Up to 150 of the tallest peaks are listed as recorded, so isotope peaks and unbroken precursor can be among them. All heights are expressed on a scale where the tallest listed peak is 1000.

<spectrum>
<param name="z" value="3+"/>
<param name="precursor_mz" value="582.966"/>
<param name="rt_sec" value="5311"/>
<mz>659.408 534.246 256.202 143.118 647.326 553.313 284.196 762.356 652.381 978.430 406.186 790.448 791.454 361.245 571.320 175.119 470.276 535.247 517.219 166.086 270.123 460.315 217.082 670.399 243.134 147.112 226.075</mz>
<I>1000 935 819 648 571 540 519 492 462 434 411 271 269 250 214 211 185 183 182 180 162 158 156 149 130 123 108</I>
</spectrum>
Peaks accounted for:
175.119 → y(1)
406.186 → y(3)
534.246 → y(4)
647.326 → y(5)
762.356 → y(6)
978.430 → y(8)
284.196 → b(2)
470.276 → b(3)
571.320 → b(4)
670.399 → b(5)
517.219 → y(4)-NH3
553.313 → b(4)-H2O
652.381 → b(5)-H2O
143.118 → a(1)
256.202 → a(2)
217.082 → int SE
535.247 → y(4) isotope
Interpretation: (cam)-LLWTVVSEDIQAC(cam)R (confidence 75%)

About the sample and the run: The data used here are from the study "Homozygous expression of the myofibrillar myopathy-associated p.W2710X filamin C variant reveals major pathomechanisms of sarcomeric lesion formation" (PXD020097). Organism of origin: Mus musculus. The study examines homozygous knock-in mice carrying the myofibrillar myopathy-associated filamin C p.W2711X truncation to uncover mechanisms of sarcomeric lesion formation. Type I and type II fibers were laser-microdissected from soleus muscle of homozygous and wild-type mice and compared by label-free spectral-counting proteomics. Sample details: material: soleus muscle fiber sarcoplasm, laser-microdissected; extract: tryptic digest. Cleaved with trypsin. Which instrument? Q Exactive.